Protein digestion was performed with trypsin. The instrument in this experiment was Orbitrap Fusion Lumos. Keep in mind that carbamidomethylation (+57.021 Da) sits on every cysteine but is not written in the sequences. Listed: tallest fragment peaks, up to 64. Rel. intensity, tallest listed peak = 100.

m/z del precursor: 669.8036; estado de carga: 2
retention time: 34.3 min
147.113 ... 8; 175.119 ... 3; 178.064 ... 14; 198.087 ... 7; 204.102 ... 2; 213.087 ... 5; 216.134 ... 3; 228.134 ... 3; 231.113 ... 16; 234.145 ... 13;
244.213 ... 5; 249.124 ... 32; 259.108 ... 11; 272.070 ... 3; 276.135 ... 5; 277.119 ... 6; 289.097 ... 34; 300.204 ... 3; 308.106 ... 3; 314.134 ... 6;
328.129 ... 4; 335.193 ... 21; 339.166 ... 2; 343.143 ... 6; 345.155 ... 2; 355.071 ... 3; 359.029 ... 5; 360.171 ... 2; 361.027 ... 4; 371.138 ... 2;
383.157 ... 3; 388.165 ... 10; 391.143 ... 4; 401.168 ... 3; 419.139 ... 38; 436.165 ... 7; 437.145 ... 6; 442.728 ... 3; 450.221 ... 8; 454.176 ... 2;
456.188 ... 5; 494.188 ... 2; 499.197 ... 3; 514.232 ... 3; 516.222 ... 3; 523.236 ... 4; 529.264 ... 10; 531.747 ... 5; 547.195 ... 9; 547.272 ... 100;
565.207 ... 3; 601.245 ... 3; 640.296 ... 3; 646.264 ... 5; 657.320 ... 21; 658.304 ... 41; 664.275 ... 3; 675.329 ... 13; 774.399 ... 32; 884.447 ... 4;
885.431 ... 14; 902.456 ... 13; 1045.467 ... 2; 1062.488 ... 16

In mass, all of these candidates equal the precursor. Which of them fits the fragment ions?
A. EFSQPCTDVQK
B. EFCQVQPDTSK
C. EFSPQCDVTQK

Answer B: EFCQVQPDTSK. Ion matches (b and y): 4 for A, 14 for B and 4 for C.

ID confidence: 0.99
Fragment annotation: [(147.11, "y1"), (213.09, "int PD"), (216.13, "y2-H2O"), (228.13, "int QV"), (234.15, "y2"), (249.12, "a2"), (259.11, "b2-H2O"), (277.12, "b2"), (289.10, "int CQ"), (308.11, "int FC"), (314.13, "int PDT"), (335.19, "y3"), (388.17, "int CQV"), (401.17, "int PDTS"), (419.14, "b3-H2O"), (436.17, "int FCQ"), (437.15, "b3"), (442.73, "y8-H2O(2+)"), (450.22, "y4"), (516.22, "int CQVQ"), (523.24, "y9-NH3(2+)"), (529.26, "y5-H2O"), (531.75, "y9(2+)"), (547.20, "b4-H2O"), (547.27, "y5"), (565.21, "b4"), (646.26, "b5-H2O"), (657.32, "y6-H2O"), (658.30, "y6-NH3"), (664.28, "b5"), (675.33, "y6"), (774.40, "y7"), (884.45, "y8-H2O"), (885.43, "y8-NH3"), (902.46, "y8"), (1045.47, "y9-NH3"), (1062.49, "y9")]